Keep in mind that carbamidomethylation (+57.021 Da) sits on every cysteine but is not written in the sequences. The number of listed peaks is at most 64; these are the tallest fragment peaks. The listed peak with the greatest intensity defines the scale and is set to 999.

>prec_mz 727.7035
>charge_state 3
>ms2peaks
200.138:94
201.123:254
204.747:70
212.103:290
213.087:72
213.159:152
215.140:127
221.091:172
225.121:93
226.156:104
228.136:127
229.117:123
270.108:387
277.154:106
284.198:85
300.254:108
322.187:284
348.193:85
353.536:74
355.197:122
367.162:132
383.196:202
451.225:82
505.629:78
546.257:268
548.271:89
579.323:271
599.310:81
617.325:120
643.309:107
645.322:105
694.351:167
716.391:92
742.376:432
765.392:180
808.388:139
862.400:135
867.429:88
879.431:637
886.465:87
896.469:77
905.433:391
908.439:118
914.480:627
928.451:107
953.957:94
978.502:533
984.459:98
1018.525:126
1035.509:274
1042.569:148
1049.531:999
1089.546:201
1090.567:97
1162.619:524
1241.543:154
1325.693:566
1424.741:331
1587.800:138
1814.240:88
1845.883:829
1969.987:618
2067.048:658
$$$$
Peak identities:
- y2, 322.187
- y3, 451.225
- y4, 579.323
- y5, 694.351
- y6, 765.392
- y6^2, 383.196
- y7, 879.431
- y8, 978.502
- y9, 1049.531
- y10, 1162.619
- y11, 1325.693
- y12, 1424.741
- y13, 1587.800
- y17, 1969.987
- y18, 2067.048
- b3, 212.103
- y7-NH3, 862.400
- y16-NH3^2, 928.451
- internal-DL-CO, 201.123
- internal-DL, 229.117
- internal-PGD, 270.108
- internal-LY, 277.154
- internal-LAV, 284.198
- internal-YLA, 348.193
- internal-PPGD, 367.162
- internal-PGDLY, 546.257
- internal-PPGDLY, 643.309
- internal-PGDLYV, 645.322
Likeliest peptide: GGPPGDLYVYLAVNADKEFR - 99%
Mods: none | Elemental formula: C100H149N25O30 | Theoretical neutral mass: 2180.0902 Da | Explained intensity: 59% | Bond coverage: 14 of 19 | Protein match: Chaperone protein DnaJ (dnaJ, B1XQF6) | Precursor neutral mass: 2180.089 Da | Residues the ladder does not order: P4-L7, F19-R20

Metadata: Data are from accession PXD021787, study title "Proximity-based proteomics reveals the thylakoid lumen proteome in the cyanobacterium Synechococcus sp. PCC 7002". Species in the dataset: Synechococcus sp. and Picosynechococcus sp. PCC 7002. Protease: trypsin. MS/MS acquired on Q Exactive HF-X. Multiply charged fragments may be listed at their singly charged m/z, since the data were charge-deconvoluted.